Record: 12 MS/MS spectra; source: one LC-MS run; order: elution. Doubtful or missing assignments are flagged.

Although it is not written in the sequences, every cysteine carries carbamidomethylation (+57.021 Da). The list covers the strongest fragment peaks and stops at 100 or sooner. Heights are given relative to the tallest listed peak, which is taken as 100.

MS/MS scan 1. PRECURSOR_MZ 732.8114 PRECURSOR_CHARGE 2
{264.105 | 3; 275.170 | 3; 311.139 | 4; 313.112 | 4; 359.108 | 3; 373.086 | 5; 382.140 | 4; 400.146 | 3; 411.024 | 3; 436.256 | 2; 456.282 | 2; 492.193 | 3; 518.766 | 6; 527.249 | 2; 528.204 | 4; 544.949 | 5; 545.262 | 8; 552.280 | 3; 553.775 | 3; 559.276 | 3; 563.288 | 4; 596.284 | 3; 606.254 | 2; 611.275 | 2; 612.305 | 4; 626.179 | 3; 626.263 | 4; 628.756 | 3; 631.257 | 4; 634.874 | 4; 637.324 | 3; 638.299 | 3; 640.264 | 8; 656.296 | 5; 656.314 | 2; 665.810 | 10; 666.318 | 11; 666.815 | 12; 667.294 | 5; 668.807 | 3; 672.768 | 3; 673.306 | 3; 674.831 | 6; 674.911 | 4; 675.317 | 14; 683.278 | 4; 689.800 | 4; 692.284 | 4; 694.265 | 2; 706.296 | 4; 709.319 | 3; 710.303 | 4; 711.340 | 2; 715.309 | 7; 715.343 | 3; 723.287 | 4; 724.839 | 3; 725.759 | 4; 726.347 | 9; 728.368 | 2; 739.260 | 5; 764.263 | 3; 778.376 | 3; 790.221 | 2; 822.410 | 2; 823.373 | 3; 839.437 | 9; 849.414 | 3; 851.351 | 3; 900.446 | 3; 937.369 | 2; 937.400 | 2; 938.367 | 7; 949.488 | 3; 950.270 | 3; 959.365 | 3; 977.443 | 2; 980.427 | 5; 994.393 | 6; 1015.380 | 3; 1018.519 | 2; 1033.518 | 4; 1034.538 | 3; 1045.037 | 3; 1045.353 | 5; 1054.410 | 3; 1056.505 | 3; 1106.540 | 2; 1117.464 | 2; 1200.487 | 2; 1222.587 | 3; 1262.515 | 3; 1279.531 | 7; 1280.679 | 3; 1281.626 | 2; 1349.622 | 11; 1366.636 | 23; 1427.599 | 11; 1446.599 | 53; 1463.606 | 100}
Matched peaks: y2 +QK = 275.17, y4 +DH = 527.25, y6 +AQ = 726.35, y7 +I = 839.44, y10^2 +SS(ph)Q = 611.28, b5 = 626.18, b6 +I = 739.26, b8 +AQ = 938.37, y5-NH3 = 638.30, y6-NH3 = 709.32, y7-NH3 = 822.41, y8-H2O = 949.49, y9-NH3 = 1117.46, y9-H3PO4^2 = 518.77, b3-H2O = 313.11, b4-H3PO4 = 400.15, b5-H3PO4 = 528.20
Candidate: ENSS(ph)QIAQDHQK
Certainty: 0.80
Runners-up: ENS(ph)SQIAQDHQK 0.10

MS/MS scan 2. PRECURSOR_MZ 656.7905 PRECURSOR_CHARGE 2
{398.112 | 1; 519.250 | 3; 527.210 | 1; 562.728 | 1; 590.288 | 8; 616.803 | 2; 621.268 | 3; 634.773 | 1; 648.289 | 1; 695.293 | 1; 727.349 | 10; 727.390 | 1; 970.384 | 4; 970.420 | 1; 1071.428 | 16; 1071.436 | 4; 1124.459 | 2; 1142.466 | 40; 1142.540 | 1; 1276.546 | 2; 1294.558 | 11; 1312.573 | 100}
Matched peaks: y4 = 519.25, y5 +A = 590.29, y6 +H = 727.35, y7 +Y(ph) = 970.38, y8 +T = 1071.43, y9 +A = 1142.47, y10^2 +V = 621.27, y8-H2O^2 = 527.21, y9-H2O = 1124.46, y9-H2O^2 = 562.73, prec = 1312.57
Candidate: AVATY(ph)HANTER
Certainty: 0.99
Mods: phosphorylation on Y5; Molecular formula: C52H82N17O21P; Monoisotopic mass: 1311.5609 Da; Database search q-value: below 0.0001

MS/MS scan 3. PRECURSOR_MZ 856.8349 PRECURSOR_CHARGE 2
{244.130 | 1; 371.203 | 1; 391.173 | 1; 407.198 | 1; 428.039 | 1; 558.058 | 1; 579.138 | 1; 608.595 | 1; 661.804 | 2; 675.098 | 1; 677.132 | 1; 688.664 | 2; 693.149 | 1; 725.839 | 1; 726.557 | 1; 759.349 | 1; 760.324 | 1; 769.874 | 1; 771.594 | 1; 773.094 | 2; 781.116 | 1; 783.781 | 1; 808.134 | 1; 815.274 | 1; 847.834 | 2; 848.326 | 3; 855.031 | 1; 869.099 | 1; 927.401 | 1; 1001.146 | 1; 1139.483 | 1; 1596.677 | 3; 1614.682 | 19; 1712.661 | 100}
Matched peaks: y10 = 1139.48, b3 +RSY = 407.20, b13^2 = 783.78, y2-H2O = 244.13, prec-H2O^2 = 847.83, prec-NH3^2 = 848.33, prec = 1712.66
Candidate: RSYS(ph)PDGKES(ph)PSDK
Certainty: 0.30
Runners-up: RSYS(ph)PDGKESPS(ph)DK 0.15; RSYSPDGKES(ph)PS(ph)DK 0.10

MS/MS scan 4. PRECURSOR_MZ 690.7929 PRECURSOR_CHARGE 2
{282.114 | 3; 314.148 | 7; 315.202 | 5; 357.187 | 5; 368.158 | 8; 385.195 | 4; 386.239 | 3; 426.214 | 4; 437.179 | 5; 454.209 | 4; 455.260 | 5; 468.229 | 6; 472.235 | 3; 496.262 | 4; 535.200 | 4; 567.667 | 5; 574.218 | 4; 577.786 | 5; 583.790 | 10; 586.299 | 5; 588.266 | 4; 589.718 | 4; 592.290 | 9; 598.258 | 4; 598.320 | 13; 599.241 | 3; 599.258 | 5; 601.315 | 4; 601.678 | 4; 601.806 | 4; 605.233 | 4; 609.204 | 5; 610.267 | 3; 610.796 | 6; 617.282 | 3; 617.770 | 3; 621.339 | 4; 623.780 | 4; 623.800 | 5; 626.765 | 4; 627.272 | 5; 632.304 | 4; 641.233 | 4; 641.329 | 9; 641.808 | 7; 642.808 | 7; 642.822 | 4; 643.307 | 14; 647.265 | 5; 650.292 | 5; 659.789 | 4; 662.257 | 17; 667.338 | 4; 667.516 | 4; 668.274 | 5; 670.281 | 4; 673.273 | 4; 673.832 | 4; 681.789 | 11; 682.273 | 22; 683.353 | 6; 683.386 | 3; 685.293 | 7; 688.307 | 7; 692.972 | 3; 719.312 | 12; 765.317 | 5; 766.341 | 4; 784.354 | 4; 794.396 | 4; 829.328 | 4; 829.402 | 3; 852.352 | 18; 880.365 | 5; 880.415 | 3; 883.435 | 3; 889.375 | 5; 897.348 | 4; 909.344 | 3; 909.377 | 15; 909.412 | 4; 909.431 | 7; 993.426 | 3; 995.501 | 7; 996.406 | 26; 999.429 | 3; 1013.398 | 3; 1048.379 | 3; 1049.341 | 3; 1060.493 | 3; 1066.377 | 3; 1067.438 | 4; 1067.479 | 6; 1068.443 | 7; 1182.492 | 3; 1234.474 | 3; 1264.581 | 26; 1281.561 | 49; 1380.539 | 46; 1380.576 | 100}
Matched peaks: y3 +PAK = 315.20, y4 +A = 386.24, y6 +PD = 598.32, y7 +S(ph) = 765.32, y8 +S = 852.35, y9 +G = 909.38, y10 +S = 996.41, y11 +A = 1067.44, y13^2 +AN = 626.77, b4 = 314.15, b12 = 1066.38, b14 +PA = 1234.47, y7-H3PO4 = 667.34, y13-H3PO4^2 = 577.79, y13-H2O^2 = 617.77, b5-NH3 = 368.16, b6-H2O = 454.21, b8-H2O = 598.26, b8-NH3 = 599.24, b9-H3PO4 = 685.29, b12-H2O = 1048.38, b12-NH3 = 1049.34, prec-H3PO4^2 = 641.81, prec-H2O^2 = 681.79, prec-NH3^2 = 682.27, prec = 1380.58, y13^2+i = 627.27
Candidate: GAANASGSS(ph)PDAPAK
Certainty: 0.99
Mods: phosphorylation on S9; Molecular formula: C52H86N17O25P; Monoisotopic mass: 1379.5718 Da; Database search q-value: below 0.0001

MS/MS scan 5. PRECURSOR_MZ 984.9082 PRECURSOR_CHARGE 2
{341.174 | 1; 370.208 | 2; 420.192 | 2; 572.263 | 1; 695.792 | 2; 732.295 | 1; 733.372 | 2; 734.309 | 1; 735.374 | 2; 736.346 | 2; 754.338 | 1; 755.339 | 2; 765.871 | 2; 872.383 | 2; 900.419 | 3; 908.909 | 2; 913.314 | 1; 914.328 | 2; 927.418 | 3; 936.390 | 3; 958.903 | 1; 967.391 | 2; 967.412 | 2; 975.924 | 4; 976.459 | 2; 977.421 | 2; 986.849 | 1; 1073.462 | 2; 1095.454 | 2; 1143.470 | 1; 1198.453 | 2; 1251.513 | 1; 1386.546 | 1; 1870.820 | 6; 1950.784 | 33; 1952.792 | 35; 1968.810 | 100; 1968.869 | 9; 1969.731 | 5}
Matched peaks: y6 = 732.30, y7 +T(ph) = 913.31, y10 +PST = 1198.45, y12 +ST = 1386.55, b8-NH3 = 754.34, prec = 1968.81
Candidate: QPASAQSTPSTT(ph)PHSS(ph)PK
Certainty: 0.20
Runners-up: QPASAQSTPS(ph)TTPHSS(ph)PK 0.15; QPASAQSTPST(ph)TPHSS(ph)PK 0.10; QPASAQSTPSTT(ph)PHS(ph)SPK 0.05

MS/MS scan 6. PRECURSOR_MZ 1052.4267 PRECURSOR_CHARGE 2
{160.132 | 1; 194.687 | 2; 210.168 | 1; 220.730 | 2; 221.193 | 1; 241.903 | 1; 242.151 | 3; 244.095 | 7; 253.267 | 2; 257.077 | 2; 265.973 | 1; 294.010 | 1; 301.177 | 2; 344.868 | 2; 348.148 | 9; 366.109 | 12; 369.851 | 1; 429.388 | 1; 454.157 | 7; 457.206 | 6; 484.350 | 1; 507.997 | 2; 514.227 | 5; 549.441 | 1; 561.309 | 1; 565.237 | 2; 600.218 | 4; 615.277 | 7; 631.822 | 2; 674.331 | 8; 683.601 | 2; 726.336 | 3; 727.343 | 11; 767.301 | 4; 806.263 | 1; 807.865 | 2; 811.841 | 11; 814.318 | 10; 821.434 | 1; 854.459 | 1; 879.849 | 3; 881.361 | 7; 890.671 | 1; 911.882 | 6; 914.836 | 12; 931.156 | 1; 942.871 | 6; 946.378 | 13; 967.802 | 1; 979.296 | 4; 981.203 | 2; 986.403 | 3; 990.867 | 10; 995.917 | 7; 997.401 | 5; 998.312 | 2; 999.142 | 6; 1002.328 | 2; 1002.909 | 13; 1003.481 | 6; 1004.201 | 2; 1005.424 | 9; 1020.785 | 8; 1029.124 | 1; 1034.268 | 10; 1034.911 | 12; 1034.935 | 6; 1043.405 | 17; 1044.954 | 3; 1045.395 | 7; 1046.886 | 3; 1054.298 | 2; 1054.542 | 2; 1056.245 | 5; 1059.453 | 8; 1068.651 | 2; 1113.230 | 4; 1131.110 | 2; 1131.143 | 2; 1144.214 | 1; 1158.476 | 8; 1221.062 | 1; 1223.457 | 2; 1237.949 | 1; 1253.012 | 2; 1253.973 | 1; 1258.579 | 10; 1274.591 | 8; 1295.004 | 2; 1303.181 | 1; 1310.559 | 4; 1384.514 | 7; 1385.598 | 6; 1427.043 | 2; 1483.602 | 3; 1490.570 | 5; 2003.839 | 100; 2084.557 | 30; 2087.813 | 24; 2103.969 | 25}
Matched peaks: y3 +QSN = 348.15, y9 = 1045.40, y10 +I = 1158.48, y16^2 = 881.36, b2 +NE = 244.10, b4 +VN = 457.21, b5 +G = 514.23, b6 +T = 615.28, b9 +SED = 946.38, b10 +I = 1059.45, b12 +KS = 1274.59, b17^2 = 942.87, b18^2 +S = 986.40, y12-H2O = 1384.51, b8-NH3 = 814.32, b13-H2O = 1385.60, prec-H2O^2 = 1043.41
Candidate: NEVNGTSEDIKSEGDT(ph)QSN
Certainty: 0.45
Runners-up: NEVNGTSEDIKS(ph)EGDTQSN 0.35; NEVNGTSEDIKSEGDTQS(ph)N 0.15

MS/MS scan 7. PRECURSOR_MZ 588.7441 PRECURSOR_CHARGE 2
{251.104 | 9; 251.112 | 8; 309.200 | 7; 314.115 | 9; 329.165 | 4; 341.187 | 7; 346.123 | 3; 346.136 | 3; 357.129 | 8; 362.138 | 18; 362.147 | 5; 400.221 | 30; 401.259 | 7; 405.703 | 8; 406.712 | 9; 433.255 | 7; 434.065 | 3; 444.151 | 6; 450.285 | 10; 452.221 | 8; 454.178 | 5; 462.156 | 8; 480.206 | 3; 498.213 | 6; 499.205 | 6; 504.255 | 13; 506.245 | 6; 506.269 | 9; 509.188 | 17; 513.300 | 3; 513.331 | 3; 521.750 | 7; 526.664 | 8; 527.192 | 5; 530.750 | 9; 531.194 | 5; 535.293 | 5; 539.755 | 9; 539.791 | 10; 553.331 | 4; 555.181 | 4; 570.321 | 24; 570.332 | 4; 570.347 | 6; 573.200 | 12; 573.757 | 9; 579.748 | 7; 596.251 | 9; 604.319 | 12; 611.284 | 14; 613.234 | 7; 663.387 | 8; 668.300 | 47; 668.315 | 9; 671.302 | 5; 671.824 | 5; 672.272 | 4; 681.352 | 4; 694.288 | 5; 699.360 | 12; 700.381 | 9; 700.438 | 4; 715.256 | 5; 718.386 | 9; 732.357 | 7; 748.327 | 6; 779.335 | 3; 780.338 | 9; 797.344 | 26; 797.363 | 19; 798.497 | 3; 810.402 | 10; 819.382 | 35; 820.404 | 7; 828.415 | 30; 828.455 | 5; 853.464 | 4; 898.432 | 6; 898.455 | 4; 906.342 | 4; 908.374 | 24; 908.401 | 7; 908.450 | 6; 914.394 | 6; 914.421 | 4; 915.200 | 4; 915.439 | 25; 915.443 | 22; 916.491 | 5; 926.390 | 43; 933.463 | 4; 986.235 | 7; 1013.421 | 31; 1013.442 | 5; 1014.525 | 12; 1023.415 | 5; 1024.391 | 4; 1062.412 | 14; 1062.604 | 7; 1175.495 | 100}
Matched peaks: y2 +S(ph)K = 314.12, y5 +LSP = 611.28, y6 +G = 668.30, y7 +E = 797.34, y8 +E = 926.39, y9 +S = 1013.42, b2 +YS = 251.10, b4 +EE = 509.19, y4-H3PO4 = 400.22, y5-H3PO4 = 513.30, y6-H3PO4 = 570.32, y7-H3PO4 = 699.36, y7-H2O = 779.34, y8-H3PO4 = 828.42, y8-H2O = 908.37, y9-H3PO4 = 915.44, y9-H2O^2 = 498.21, b3-H2O = 362.14, b7-H2O = 748.33, prec-H3PO4^2 = 539.76, prec-H2O^2 = 579.75, internal SEE = 346.12
Candidate: YSEEGLSPS(ph)K
Certainty: 0.50
Runners-up: YSEEGLS(ph)PSK 0.50

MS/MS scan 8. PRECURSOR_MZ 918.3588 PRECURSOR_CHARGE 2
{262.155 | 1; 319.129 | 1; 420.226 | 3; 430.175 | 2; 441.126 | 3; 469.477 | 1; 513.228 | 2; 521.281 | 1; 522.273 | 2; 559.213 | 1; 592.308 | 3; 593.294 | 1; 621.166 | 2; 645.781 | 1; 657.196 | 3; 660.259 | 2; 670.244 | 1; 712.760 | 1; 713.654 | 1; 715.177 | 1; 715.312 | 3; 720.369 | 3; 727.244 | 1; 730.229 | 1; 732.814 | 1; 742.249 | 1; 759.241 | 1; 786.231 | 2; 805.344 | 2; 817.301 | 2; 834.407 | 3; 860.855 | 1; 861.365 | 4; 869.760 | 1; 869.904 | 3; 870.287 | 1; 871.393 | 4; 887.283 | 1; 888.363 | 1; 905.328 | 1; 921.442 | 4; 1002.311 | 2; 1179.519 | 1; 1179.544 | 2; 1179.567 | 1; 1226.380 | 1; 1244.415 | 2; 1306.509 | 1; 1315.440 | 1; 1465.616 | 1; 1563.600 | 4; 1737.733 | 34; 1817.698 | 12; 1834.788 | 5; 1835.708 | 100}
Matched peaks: y2 +SR = 262.16, y4 +GT = 420.23, y6 +AT = 592.31, y7 +Q = 720.37, y8 +N = 834.41, y9 +S = 921.44, y11 +EE = 1179.52, b3 +SWS(ph) = 441.13, b5 +SE = 657.20, b6 +E = 786.23, b8 +ES = 1002.31, b10 +NQ = 1244.42, b11 +A = 1315.44, y12-H2O^2 = 645.78, y14-H3PO4^2 = 732.81, b4-H3PO4 = 430.18, b5-H3PO4 = 559.21, b7-H3PO4 = 817.30, b10-H2O = 1226.38, b15-H3PO4 = 1563.60, prec = 1835.71
Candidate: SWS(ph)SEEESNQATGTSR
Certainty: 0.45
Runners-up: SWSS(ph)EEESNQATGTSR 0.35; S(ph)WSSEEESNQATGTSR 0.20

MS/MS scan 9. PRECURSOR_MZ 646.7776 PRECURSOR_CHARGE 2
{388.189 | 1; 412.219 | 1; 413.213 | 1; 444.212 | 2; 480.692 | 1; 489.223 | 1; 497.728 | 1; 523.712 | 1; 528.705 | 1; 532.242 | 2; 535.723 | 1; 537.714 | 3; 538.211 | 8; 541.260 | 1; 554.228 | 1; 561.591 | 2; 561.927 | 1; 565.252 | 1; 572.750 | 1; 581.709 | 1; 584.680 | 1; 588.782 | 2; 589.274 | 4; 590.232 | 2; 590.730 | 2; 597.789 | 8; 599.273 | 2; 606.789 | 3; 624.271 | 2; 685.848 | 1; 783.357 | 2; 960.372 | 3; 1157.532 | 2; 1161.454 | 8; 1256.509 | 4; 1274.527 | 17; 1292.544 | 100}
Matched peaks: y5 = 599.27, y7 +PS = 783.36, b7 = 960.37, b7^2 = 480.69, b8^2 +N = 537.71, b9 +S = 1161.45, y4-H2O = 444.21, b8-H2O^2 = 528.71, b9-H3PO4^2 = 532.24, prec-H3PO4^2 = 597.79, prec = 1292.54
Candidate: WRS(ph)PSHENSI
Certainty: 0.95
Mods: phosphorylation on S3; Molecular formula: C52H78N17O20P; Monoisotopic mass: 1291.5347 Da; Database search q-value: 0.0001

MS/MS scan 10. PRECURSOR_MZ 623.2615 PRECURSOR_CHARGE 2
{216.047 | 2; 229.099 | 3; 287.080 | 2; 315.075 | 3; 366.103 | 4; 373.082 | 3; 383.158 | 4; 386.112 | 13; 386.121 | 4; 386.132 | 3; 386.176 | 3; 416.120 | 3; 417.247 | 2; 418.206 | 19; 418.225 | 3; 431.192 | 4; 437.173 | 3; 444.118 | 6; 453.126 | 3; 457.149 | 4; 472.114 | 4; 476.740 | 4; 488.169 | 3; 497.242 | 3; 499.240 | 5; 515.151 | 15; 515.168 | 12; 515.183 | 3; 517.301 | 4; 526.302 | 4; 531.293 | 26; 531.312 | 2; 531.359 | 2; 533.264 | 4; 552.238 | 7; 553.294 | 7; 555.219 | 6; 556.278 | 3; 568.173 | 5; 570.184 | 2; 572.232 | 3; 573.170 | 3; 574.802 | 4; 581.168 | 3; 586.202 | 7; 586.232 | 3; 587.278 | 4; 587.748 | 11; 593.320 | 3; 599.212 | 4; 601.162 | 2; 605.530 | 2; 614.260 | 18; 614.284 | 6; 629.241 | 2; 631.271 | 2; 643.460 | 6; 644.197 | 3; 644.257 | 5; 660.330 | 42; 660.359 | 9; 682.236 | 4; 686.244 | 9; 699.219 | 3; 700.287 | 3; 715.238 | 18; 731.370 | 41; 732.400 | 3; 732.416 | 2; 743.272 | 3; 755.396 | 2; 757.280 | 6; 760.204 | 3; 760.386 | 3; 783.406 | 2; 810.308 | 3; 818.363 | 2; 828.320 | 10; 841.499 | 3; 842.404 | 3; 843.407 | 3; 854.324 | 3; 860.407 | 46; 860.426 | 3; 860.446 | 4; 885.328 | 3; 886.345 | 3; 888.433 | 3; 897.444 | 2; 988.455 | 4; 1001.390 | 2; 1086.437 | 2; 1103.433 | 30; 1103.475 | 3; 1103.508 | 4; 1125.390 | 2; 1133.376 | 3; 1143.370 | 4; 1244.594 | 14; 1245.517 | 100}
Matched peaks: y4 = 418.21, y5 +L = 531.29, y6 +E = 660.33, y7 +A = 731.37, y8 +E = 860.41, y9 +Y(ph) = 1103.43, y10^2 +A = 587.75, b3 +AAY(ph) = 386.11, b4 +E = 515.15, b5 +A = 586.20, b6 +E = 715.24, b7 +L = 828.32, b8 +G = 885.33, y8-H2O = 842.40, b5-H2O = 568.17, b7-H2O = 810.31, prec-H2O^2 = 614.26, prec = 1245.52, internal AY(ph)-CO = 287.08, internal AY(ph) = 315.08, internal Y(ph)E = 373.08, internal AY(ph)E = 444.12, y8-H2O+i = 843.41
Candidate: AAY(ph)EAELGDAR
Certainty: 0.99
Mods: phosphorylation on Y3; Molecular formula: C49H77N14O22P; Monoisotopic mass: 1244.5074 Da; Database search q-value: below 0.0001

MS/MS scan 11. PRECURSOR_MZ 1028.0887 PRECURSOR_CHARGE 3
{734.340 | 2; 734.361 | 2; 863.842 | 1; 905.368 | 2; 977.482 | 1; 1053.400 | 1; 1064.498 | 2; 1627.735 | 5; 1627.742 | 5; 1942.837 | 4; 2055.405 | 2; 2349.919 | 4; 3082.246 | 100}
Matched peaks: y8 = 734.34, y11 +GSV = 977.48, y12 +S = 1064.50, y20 = 1942.84, b19^2 = 1053.40, prec = 3082.25
Candidate: EDKS(ph)PSEESAPTTS(ph)PESVSGSVPSSGSSGR
Certainty: 0.20
Runners-up: EDKS(ph)PSEESAPTTSPES(ph)VSGSVPSSGSSGR 0.10

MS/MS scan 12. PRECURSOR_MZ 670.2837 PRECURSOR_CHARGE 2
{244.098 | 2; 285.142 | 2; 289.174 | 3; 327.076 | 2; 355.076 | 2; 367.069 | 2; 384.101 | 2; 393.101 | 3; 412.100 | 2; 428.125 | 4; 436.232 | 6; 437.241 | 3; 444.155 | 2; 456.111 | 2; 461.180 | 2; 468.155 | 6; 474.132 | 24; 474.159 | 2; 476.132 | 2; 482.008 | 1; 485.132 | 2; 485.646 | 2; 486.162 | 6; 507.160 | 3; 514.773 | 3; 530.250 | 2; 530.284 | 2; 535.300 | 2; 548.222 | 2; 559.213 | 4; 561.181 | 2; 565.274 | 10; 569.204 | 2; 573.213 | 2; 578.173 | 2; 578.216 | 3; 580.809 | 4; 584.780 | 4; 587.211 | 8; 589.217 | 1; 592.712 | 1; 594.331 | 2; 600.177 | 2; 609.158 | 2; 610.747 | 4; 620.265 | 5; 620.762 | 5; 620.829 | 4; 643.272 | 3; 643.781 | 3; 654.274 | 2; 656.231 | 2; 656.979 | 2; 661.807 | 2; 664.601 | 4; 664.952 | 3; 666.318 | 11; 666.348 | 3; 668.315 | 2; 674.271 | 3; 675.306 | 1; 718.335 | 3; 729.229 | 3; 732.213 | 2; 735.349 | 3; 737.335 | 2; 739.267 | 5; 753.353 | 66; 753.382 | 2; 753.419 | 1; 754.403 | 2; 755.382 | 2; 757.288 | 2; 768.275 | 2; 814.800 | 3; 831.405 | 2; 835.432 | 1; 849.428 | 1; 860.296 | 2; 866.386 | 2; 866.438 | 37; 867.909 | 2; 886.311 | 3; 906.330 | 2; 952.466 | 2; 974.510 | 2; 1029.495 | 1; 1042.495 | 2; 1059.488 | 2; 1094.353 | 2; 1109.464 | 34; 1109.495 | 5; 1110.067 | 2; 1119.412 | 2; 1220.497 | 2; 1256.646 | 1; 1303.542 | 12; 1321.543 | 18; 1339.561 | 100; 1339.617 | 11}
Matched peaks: y3 +FNR = 436.23, y4 +E = 565.27, y5 +T = 666.32, y6 +S = 753.35, y7 +I = 866.44, y8 +Y(ph) = 1109.46, b3 +TEY(ph) = 474.13, b4 +I = 587.21, y6-H2O = 735.35, y9-H2O = 1220.50, y9-H2O^2 = 610.75, b3-H2O = 456.11, b4-H2O = 569.20, b5-H2O = 656.23, b6-H2O = 757.29, b7-H2O = 886.31, a4 = 559.21, prec = 1339.56, internal Y(ph)IS = 444.16, internal EY(ph)I-H2O = 468.16, internal EY(ph)I = 486.16
Candidate: TEY(ph)ISTEFNR
Certainty: 0.99
Mods: phosphorylation on Y3; Molecular formula: C55H83N14O23P; Monoisotopic mass: 1338.5493 Da; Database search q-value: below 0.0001

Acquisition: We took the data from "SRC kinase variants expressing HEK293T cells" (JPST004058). The sample was obtained from Homo sapiens. Conditions of this sample: strain: HEK293T; material: cell lysate; extract: TiO2 phosphopeptide enrichment. The proteins were cleaved with trypsin.